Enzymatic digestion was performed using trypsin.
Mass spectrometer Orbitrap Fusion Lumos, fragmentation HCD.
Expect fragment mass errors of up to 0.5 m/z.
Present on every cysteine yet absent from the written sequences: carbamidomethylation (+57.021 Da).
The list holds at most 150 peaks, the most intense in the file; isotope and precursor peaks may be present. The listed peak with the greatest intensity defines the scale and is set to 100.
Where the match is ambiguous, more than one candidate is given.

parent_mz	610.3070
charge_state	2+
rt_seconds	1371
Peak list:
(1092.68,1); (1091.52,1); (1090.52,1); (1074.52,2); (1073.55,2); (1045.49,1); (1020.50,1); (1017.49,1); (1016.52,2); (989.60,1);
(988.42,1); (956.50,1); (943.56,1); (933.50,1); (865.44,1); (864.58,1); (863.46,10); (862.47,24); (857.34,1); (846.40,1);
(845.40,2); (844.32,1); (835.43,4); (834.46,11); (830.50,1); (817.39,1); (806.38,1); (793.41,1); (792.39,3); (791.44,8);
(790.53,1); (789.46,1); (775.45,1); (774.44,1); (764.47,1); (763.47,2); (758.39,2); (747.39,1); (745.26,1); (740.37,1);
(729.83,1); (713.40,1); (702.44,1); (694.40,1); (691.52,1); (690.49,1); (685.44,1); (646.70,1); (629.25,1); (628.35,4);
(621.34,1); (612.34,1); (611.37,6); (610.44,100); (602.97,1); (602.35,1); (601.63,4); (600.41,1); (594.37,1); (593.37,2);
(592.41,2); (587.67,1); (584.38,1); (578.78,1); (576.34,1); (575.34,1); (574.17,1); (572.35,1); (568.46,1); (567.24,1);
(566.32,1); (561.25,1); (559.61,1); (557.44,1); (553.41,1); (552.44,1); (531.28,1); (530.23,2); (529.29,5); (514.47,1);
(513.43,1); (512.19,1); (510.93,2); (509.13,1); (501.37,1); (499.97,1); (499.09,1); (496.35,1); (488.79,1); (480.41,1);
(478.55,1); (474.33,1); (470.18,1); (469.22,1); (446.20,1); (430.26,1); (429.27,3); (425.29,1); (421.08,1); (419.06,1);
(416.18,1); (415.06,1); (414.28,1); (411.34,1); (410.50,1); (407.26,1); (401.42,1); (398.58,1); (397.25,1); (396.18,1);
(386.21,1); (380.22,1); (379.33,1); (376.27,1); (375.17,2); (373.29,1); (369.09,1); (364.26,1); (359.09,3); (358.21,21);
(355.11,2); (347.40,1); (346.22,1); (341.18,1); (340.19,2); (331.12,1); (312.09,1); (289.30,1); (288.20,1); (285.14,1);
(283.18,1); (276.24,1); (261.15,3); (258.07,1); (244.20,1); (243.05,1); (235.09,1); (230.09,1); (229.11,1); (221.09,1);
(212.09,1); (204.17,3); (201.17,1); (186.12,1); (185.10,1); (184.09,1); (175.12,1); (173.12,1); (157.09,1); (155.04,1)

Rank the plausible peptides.
RQEDVYAPGGK
Conf.: 99%
Lower-ranked matches: none in contention

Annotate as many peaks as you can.
204.17 = y(2), 261.15 = y(3), 285.14 = b(2), 340.19 = y(4)-H2O, 358.21 = y(4), 359.09 = y(4) isotope, 386.21 = a(3), 414.28 = b(3), 429.27 = y(5), 430.26 = y(5) isotope, 501.37 = a(4), 512.19 = b(4)-NH3, 529.29 = b(4), 530.23 = b(4) isotope, 575.34 = y(6)-NH3, 592.41 = y(6), 601.63 = prec-H2O++, 628.35 = b(5), 629.25 = b(5) isotope, 789.46 = y(8)-NH3, 791.44 = b(6), 792.39 = b(6) isotope, 806.38 = y(8), 834.46 = a(7), 845.40 = b(7)-NH3, 846.40 = b(7)-NH3 isotope, 862.47 = b(7), 863.46 = b(7) isotope, 1016.52 = b(9), 1017.49 = b(9) isotope, 1073.55 = b(10)